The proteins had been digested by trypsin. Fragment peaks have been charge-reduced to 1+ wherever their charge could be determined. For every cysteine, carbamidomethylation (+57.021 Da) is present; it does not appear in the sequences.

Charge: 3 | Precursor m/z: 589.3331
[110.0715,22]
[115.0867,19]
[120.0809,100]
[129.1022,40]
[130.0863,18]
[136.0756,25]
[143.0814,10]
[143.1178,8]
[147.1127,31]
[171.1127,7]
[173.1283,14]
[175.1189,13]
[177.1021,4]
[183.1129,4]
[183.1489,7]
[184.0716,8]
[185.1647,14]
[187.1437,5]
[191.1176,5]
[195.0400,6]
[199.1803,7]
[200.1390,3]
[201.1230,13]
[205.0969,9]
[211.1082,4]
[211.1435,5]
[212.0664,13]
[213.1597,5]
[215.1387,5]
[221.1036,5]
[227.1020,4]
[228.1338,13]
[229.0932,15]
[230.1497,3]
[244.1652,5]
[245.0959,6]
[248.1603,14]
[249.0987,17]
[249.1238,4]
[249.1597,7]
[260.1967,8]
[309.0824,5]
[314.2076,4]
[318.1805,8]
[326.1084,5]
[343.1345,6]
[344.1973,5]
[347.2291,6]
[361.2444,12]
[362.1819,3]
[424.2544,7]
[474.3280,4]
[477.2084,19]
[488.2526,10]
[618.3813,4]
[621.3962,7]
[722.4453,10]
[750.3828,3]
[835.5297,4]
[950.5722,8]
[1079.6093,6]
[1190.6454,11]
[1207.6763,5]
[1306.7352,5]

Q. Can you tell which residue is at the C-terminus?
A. K, that is, lysine.

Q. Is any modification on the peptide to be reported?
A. No modification to report.

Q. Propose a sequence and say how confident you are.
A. AAFGLVQEGFKTAVVTK (99%)

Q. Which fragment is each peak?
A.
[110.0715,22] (n/a)
[115.0867,19] (a2)
[120.0809,100] (F immonium)
[129.1022,40] (y1-H2O)
[130.0863,18] (y1-NH3)
[136.0756,25] (n/a)
[143.0814,10] (b2)
[143.1178,8] (n/a)
[147.1127,31] (y1)
[171.1127,7] (n/a)
[173.1283,14] (n/a)
[175.1189,13] (n/a)
[177.1021,4] (n/a)
[183.1129,4] (n/a)
[183.1489,7] (n/a)
[184.0716,8] (n/a)
[185.1647,14] (n/a)
[187.1437,5] (n/a)
[191.1176,5] (n/a)
[195.0400,6] (n/a)
[199.1803,7] (n/a)
[200.1390,3] (n/a)
[201.1230,13] (n/a)
[205.0969,9] (n/a)
[211.1082,4] (n/a)
[211.1435,5] (n/a)
[212.0664,13] (n/a)
[213.1597,5] (n/a)
[215.1387,5] (y4-NH3²⁺)
[221.1036,5] (n/a)
[227.1020,4] (n/a)
[228.1338,13] (n/a)
[229.0932,15] (n/a)
[230.1497,3] (y2-H2O)
[244.1652,5] (n/a)
[245.0959,6] (n/a)
[248.1603,14] (y2)
[249.0987,17] (n/a)
[249.1238,4] (n/a)
[249.1597,7] (n/a)
[260.1967,8] (n/a)
[309.0824,5] (n/a)
[314.2076,4] (n/a)
[318.1805,8] (int(FGL))
[326.1084,5] (n/a)
[343.1345,6] (n/a)
[344.1973,5] (n/a)
[347.2291,6] (y3)
[361.2444,12] (n/a)
[362.1819,3] (n/a)
[424.2544,7] (n/a)
[474.3280,4] (n/a)
[477.2084,19] (n/a)
[488.2526,10] (n/a)
[618.3813,4] (y6)
[621.3962,7] (n/a)
[722.4453,10] (n/a)
[750.3828,3] (n/a)
[835.5297,4] (n/a)
[950.5722,8] (y9)
[1079.6093,6] (y10)
[1190.6454,11] (y11-NH3)
[1207.6763,5] (y11)
[1306.7352,5] (y12)

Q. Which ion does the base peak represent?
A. That peak, m/z 120.0809, is F immonium: the immonium ion of phenylalanine.

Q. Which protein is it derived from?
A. Succinate dehydrogenase [ubiquinone] flavoprotein subunit, mitochondrial (LOC118271964, A0A9R0D881, Spodoptera frugiperda), residues 68 to 84; the same sequence is also encoded elsewhere (other genes: 1).

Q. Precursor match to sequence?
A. m/z calculated: 589.3331. Resulting error: 0.0 ppm.